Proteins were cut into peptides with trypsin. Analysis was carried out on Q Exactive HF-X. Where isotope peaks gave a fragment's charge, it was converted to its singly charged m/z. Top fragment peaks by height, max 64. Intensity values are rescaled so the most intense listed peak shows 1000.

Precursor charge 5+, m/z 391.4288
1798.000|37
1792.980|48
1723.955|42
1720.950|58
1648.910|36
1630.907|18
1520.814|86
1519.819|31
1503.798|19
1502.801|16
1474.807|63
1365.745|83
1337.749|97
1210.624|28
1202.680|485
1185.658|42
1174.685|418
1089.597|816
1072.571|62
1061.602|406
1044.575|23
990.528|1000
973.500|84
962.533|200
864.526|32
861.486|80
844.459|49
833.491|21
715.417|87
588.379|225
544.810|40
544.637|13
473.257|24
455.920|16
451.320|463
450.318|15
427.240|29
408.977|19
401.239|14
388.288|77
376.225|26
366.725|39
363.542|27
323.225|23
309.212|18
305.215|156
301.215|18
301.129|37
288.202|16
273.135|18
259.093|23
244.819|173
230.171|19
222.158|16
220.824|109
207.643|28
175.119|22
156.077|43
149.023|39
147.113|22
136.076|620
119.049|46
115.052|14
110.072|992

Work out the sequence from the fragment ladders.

The neutral mass is 1952.108 Da for the 5+ precursor at m/z 391.4288.

The y ions, taken from the C-terminus, build up from water plus a proton (19.018):
y1 451.320: +432.302 = K(+304.21)
y2 588.379: +137.059 = H
y4 864.526: +276.147 = tentatively L/I + Y, order unknown
From the last y ion up to MH+: 1088.59 = a gap (residues unknown)

Beginning at a proton (1.007), read the b ions from the N-terminus:
b 861.486: +860.479 = a gap (residues unknown)
b 990.528: +129.042 = E
b 1089.597: +99.069 = V
b 1202.680: +113.083 = L/I
b 1365.745: +163.065 = Y
b 1502.801: +137.056 = H
Whole peptide (MH+, less water) minus the last b ion: 432.30 = K(+304.21)

Sequence with mass gaps: <gap 860.479>EVLYHK[+304.2071]. Any L could be I.

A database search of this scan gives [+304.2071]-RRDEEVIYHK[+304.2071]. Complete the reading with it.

The gap of 860.479 is [+304.2071]-RRDE, calculated 860.479.
Calculated mass 1952.109 Da; observed 1952.108 Da.

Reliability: very high
Fragment assignments: 110.072 [immonium H], 136.076 [immonium Y], 244.819 [b3^3+], 259.093 [internal EE], 273.135 [internal YH-CO], 301.129 [internal YH], 305.215 [intact tag], 309.212 [b2^2+], 366.725 [b3^2+], 376.225 [y3^2+], 451.320 [y1], 455.920 [b8^3+], 588.379 [y2], 715.417 [b3-NH3], 833.491 [a4], 844.459 [b4-NH3], 861.486 [b4], 864.526 [y4], 962.533 [a5], 973.500 [b5-NH3], 990.528 [b5], 1061.602 [a6], 1072.571 [b6-NH3], 1089.597 [b6], 1174.685 [a7], 1185.658 [b7-NH3], 1202.680 [b7], 1337.749 [a8], 1365.745 [b8], 1474.807 [y9-H2O], 1502.801 [b9], 1503.798 [b9 13C]